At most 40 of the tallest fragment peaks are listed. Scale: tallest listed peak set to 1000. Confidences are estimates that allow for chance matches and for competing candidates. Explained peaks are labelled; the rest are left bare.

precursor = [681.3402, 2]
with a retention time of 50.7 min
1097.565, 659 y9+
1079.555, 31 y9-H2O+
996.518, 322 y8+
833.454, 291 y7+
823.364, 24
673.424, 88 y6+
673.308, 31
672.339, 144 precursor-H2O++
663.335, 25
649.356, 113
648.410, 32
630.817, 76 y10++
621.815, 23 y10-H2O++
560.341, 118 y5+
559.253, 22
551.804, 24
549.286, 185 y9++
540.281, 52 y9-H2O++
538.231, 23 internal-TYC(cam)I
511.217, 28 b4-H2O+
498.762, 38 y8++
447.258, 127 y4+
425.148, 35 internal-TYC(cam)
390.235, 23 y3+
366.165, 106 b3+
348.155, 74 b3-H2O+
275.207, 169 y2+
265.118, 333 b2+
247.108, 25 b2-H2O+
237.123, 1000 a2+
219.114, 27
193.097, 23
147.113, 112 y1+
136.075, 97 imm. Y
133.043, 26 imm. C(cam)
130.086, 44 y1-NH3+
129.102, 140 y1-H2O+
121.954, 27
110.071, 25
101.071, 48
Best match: TYTYC(cam)ILGDKK
Probability: 0.99
Runners-up: none close
Monoisotopic mass: 1360.6697 Da
Mass error: -2.8 ppm
Backbone bonds with an ion: 10 of 10
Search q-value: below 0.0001
Precursor neutral mass: 1360.666 Da
Order not fixed by the main ion series: none

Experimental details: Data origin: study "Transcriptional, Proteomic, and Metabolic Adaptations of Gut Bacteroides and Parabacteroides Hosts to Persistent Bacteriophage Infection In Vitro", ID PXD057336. Digestion enzyme: trypsin. Precursors were fragmented using HCD; instrument: Orbitrap Exploris 480.